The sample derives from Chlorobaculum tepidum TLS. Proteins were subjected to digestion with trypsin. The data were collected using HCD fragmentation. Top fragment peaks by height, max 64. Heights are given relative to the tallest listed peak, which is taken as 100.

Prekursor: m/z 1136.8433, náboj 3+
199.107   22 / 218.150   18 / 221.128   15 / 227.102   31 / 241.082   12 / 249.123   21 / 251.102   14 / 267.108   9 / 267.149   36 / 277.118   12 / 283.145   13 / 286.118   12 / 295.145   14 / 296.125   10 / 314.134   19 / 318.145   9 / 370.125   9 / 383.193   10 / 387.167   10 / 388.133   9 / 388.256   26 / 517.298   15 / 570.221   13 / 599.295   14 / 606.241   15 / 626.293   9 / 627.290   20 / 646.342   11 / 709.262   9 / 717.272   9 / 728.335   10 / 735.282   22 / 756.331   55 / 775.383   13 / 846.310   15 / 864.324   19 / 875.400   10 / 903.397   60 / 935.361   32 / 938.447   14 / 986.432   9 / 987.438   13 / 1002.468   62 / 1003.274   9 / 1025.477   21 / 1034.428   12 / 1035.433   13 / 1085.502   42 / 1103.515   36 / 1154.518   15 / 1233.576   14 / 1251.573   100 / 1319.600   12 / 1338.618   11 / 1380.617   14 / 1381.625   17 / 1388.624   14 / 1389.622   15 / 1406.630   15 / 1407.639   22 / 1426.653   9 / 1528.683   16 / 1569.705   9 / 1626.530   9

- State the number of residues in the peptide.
  Residue count: 28.

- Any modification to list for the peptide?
  The answer is no.

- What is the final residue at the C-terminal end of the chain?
  The residue is lysine (K).

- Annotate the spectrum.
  [(199.107, "int EP-CO"), (218.150, "y2"), (221.128, "int TF-CO"), (227.102, "int EP"), (249.123, "int TF"), (251.102, "int SY"), (267.108, "int EH"), (267.149, "int FF-CO"), (277.118, "int FE"), (295.145, "int FF"), (296.125, "int PES-H2O"), (314.134, "int PES"), (370.125, "int EEE-H2O"), (388.133, "int EEE"), (388.256, "y4"), (517.298, "y5"), (599.295, "a5"), (606.241, "int PESYE"), (626.293, "y11²⁺"), (627.290, "b5"), (646.342, "y6"), (728.335, "a6"), (735.282, "int PESYEE"), (756.331, "b6"), (775.383, "y7"), (875.400, "a7"), (903.397, "b7"), (938.447, "y8"), (1002.468, "b8"), (1025.477, "y9"), (1085.502, "b9-H2O"), (1103.515, "b9"), (1154.518, "y10"), (1251.573, "y11"), (1319.600, "b11-H2O"), (1380.617, "y12"), (1381.625, "y12 13C"), (1406.630, "b12-H2O"), (1407.639, "b12-H2O 13C"), (1569.705, "b13-H2O")]

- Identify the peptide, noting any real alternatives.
  VNFEHEFVTFSSYFFFEPESYEEEAVAK - very high, 99%

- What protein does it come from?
  Glutamate--tRNA ligase (gltX, Q9F724), residues 385 to 412.

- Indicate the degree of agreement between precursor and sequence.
  By calculation the m/z is 1136.8468, which means an error of -3.1 ppm.

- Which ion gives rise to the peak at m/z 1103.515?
  The peak at m/z 1103.515 is b9: the first 9 residues (VNFEHEFVT), charge 1+.

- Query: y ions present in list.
  y2, y4, y5, y6, y7, y8, y9, y10, y11 and y12.